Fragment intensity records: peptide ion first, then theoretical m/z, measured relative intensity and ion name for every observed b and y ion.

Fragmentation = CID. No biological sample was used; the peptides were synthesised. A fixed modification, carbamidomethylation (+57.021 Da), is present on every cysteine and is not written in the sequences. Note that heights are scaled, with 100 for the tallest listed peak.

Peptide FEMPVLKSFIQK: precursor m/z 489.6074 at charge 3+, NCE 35
147.1128	1	y(1)+
268.1656	1	y(4)++
275.1714	1	y(2)+
277.1183	17	b(2)+
311.6816	1	y(5)++
375.7291	1	y(6)++
388.2554	1	y(3)+
408.1588	1	b(3)+
432.2711	1	y(7)++
466.7491	1	b(8)++
481.8053	1	y(8)++
505.2115	1	b(4)+
530.3317	12	y(9)++
535.3239	1	y(4)+
540.2833	1	b(9)++
595.8519	100	y(10)++
596.8254	15	b(10)++
604.2800	1	b(5)+
622.3559	3	y(5)+
660.3732	25	y(11)++
660.8547	25	b(11)++
717.3640	2	b(6)+
750.4509	1	y(6)+
845.4590	1	b(7)+
863.5349	1	y(7)+
932.4910	1	b(8)+
962.6033	1	y(8)+
1059.6561	1	y(9)+
1079.5594	1	b(9)+
1190.6965	1	y(10)+
1192.6434	1	b(10)+

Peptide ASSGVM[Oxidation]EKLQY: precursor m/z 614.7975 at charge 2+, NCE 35
182.0812	3	y(1)+
246.1084	1	b(3)+
303.1299	1	b(4)+
310.1397	9	y(2)+
402.1983	6	b(5)+
403.6893	1	b(8)++
414.2020	1	y(6)++
423.2238	3	y(3)+
460.2313	10	b(9)++
463.7362	2	y(7)++
492.2469	8	y(8)++
524.2606	100	b(10)++
535.7630	23	y(9)++
549.2337	3	b(6)+
551.3188	5	y(4)+
579.2790	3	y(10)++
678.2763	4	b(7)+
680.3614	5	y(5)+
806.3713	9	b(8)+
827.3968	17	y(6)+
919.4553	31	b(9)+
926.4652	2	y(7)+
983.4866	4	y(8)+
1047.5139	12	b(10)+
1070.5187	1	y(9)+
1157.5507	1	y(10)+

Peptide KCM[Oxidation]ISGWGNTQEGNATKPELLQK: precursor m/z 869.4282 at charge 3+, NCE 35
275.1298	5	b(4)++
275.1714	5	y(2)+
289.1329	3	b(2)+
318.6458	1	b(5)++
347.1566	1	b(6)++
364.2211	1	y(6)++
388.2554	7	y(3)+
428.2686	1	y(7)++
436.1683	3	b(3)+
440.1962	2	b(7)++
468.7069	3	b(8)++
478.7924	3	y(8)++
501.3395	15	y(4)+
514.3110	3	y(9)++
525.7284	2	b(9)++
549.2524	12	b(4)+
571.3324	6	y(10)++
576.2523	5	b(10)++
599.8431	19	y(11)++
630.3821	2	y(5)+
636.2844	8	b(5)+
640.2816	4	b(11)++
664.3644	15	y(12)++
693.3058	12	b(6)+
704.8029	62	b(12)++
727.4349	100	y(6)+
728.3937	35	y(13)++
733.3136	6	b(13)++
790.3350	9	b(14)++
825.8536	26	b(15)++
855.5298	30	y(7)+
876.3774	2	b(16)++
879.3851	14	b(7)+
936.4066	7	b(8)+
940.4249	8	b(17)++
956.5775	33	y(8)+
957.4894	25	y(17)++
986.0002	21	y(18)++
988.9513	1	b(18)++
1027.6146	18	y(9)+
1029.5161	59	y(19)++
1050.4496	12	b(9)+
1053.4725	19	b(19)++
1086.0582	31	y(20)++
1110.0146	4	b(20)++
1141.6576	12	y(10)+
1151.4972	12	b(10)+
1159.5759	25	y(21)++
1166.5566	23	b(21)++
1198.6790	30	y(11)+
1239.5912	54	y(22)++
1279.5558	11	b(11)+
1327.7216	12	y(12)+
1408.5984	11	b(12)+
1455.7802	3	y(13)+
1465.6199	5	b(13)+
1556.8279	1	y(14)+
1579.6628	3	b(14)+
1650.7000	3	b(15)+
1670.8708	3	y(15)+
1751.7476	7	b(16)+
1879.8425	1	b(17)+
1913.9716	1	y(17)+
1976.8953	1	b(18)+

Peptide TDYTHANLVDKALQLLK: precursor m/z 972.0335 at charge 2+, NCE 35
373.2809	9	y(3)+
380.1452	2	b(3)+
458.7116	1	b(8)++
481.1929	1	b(4)+
501.3395	12	y(4)+
508.2458	1	b(9)++
514.3292	2	y(9)++
614.4236	12	y(5)+
618.2518	14	b(5)+
663.4112	4	y(12)++
665.3253	4	b(12)++
685.4607	19	y(6)+
689.2889	24	b(6)+
721.8674	4	b(13)++
731.9407	32	y(13)++
782.4645	40	y(14)++
785.8966	15	b(14)++
803.3318	18	b(7)+
813.5557	92	y(7)+
842.4387	49	b(15)++
863.9962	100	y(15)++
898.9807	80	b(16)++
916.4159	37	b(8)+
921.5096	2	y(16)++
928.5826	22	y(8)+
1015.4843	52	b(9)+
1027.6510	30	y(9)+
1130.5112	79	b(10)+
1140.7351	17	y(10)+
1254.7780	44	y(11)+
1258.6062	12	b(11)+
1325.8151	41	y(12)+
1329.6433	5	b(12)+
1442.7274	18	b(13)+
1462.8740	8	y(13)+
1563.9218	3	y(14)+
1570.7860	10	b(14)+
1683.8701	6	b(15)+
1796.9541	7	b(16)+

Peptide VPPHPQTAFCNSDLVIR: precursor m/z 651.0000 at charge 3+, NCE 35
197.1284	2	b(2)+
216.1237	1	b(4)++
288.2030	9	y(2)+
308.1949	2	y(5)++
351.7109	1	y(6)++
379.2032	2	b(7)++
387.2714	14	y(3)+
408.7323	2	y(7)++
414.7218	3	b(8)++
431.2401	9	b(4)+
488.7477	19	y(8)++
500.3555	17	y(4)+
528.2929	1	b(5)+
562.2819	19	y(9)++
568.2713	8	b(10)++
597.8004	3	y(10)++
615.3824	30	y(5)+
625.2928	15	b(11)++
656.3515	2	b(6)+
668.8088	7	b(12)++
702.4145	30	y(6)+
712.3536	3	y(12)++
726.3223	23	b(13)++
757.3992	4	b(7)+
760.8799	36	y(13)++
782.8643	18	b(14)++
816.4574	46	y(7)+
828.4363	22	b(8)+
829.4094	10	y(14)++
832.3985	13	b(15)++
877.9358	100	y(15)++
888.9406	12	b(16)++
926.4622	9	y(16)++
975.5047	19	b(9)+
976.4880	32	y(8)+
1123.5564	8	y(9)+
1135.5353	3	b(10)+
1194.5936	1	y(10)+
1249.5782	1	b(11)+
1295.6412	1	y(11)+
1336.6102	1	b(12)+
1520.7526	1	y(13)+
1564.7213	1	b(14)+
1663.7897	1	b(15)+